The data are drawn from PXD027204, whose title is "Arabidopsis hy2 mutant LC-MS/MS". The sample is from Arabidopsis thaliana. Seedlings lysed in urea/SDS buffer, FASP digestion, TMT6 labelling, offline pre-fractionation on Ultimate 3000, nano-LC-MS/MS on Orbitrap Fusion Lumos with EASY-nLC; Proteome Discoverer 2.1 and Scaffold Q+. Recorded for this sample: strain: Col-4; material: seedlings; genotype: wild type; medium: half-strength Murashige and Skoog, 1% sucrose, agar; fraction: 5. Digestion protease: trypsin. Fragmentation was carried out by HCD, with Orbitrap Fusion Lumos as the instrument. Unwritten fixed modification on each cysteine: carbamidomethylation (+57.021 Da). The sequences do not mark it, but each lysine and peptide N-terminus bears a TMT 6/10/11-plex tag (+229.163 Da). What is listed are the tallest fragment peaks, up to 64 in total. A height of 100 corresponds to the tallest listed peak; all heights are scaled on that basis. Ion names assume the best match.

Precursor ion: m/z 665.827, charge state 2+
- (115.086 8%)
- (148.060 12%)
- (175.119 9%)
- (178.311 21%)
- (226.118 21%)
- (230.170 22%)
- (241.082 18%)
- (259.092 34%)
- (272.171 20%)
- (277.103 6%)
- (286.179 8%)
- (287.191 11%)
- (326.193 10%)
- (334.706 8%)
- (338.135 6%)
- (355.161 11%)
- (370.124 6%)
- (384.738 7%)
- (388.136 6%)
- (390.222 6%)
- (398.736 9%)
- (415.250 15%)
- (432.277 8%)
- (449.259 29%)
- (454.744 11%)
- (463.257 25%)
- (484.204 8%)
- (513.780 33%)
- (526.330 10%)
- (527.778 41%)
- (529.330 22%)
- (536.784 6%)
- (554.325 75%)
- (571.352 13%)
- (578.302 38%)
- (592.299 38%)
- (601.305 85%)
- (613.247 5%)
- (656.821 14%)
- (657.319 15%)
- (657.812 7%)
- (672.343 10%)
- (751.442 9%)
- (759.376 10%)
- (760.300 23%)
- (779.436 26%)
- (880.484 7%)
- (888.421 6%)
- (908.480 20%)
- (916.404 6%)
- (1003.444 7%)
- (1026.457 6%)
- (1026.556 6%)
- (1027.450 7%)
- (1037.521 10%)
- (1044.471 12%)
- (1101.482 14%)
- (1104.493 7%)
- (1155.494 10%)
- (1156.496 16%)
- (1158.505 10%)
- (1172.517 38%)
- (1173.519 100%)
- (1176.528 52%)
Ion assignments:
b3-17: 554.325
b7(2+): 527.778
b8(2+): 592.299
y2-18: 259.092
b5-17: 779.436
b6(2+): 463.257
y6: 760.300
intact tag: 230.170
b6-17: 908.480
prec-17(2+): 657.319
b2: 415.250
prec-18(2+): 656.821
b3: 571.352
y1: 148.060
int. PQE: 355.161
b1: 287.191
b6-17(2+): 454.744
b4-17(2+): 326.193
b7-17: 1037.521
b5(2+): 398.736
b4(2+): 334.706
int. PQEE: 484.204
y7: 916.404
b5-17(2+): 390.222
y2: 277.103
y8-18: 1026.457
y3-18: 388.136
int. PQEEE: 613.247
Peptide: GQRPQEEEE - 99%
Formula: C51[13C]4H88N15[15N]O22; Monoisotopic mass: 1329.6364 Da; Bonds covered: 8 of 8; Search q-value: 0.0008; Precursor neutral mass: 1329.639 Da; Cleavage: one end was not made by the enzyme